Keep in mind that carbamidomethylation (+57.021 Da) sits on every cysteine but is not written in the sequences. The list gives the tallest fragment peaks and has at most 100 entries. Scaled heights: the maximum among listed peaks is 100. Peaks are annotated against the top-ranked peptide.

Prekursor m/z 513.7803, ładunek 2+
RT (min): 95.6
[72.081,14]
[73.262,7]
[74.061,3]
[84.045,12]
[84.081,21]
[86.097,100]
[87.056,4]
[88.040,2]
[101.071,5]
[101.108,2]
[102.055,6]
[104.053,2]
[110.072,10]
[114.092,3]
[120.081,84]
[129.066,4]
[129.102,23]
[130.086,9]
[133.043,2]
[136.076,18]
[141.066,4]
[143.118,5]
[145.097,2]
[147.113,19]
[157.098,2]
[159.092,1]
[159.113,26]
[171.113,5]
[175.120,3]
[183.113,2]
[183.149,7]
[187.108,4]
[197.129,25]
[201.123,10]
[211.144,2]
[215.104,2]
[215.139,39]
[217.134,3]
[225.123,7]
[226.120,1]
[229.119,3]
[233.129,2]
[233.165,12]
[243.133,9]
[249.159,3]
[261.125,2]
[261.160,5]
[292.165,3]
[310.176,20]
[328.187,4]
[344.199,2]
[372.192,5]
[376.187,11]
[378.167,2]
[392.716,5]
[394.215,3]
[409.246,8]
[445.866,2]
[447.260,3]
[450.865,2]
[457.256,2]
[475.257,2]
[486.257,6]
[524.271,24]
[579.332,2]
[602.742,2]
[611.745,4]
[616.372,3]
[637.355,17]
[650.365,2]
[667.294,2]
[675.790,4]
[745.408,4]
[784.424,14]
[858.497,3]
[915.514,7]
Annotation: y(1) at 147.113, y(2) at 310.176, y(3) at 409.246, y(4) at 524.271, y(5) at 637.355, y(6) at 784.424, y(6)²⁺ at 392.716, b(2) at 243.133, y(1)-H2O at 129.102, y(1)-NH3 at 130.086, y(2)-H2O at 292.165, b(2)-H2O at 225.123, b(3)-H2O at 372.192, a(1) at 102.055, a(2) at 215.139, DV-CO internal at 187.108, LD-CO internal at 201.123, DV internal at 215.104, LD internal at 229.119, LF-CO internal at 233.165, LF internal at 261.160, LDV internal at 328.187, FLD internal at 376.187, DVY internal at 378.167, FLDV internal at 475.257, immonium V at 72.081, immonium E-H2O at 84.045, immonium K-NH3 at 84.081, immonium L/I at 86.097, immonium D at 88.040, immonium K at 101.108, immonium F at 120.081, immonium Y at 136.076
Proposed peptide: ELFLDVYK (confident)
Modifications: none | Elemental formula: C50H75N9O14 | Mass error: +2.6 ppm | Bond coverage: 6 of 7 | From protein: 2-oxoisovalerate dehydrogenase subunit alpha (NEMVEDRAFT_v1g183894, A7RZV6) | Taxon: Nematostella vectensis | Measured neutral mass: 1025.546 Da

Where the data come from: The biological material was derived from Nematostella vectensis. Peptides were produced with trypsin as the protease. Instrument: Q Exactive; fragmentation: HCD.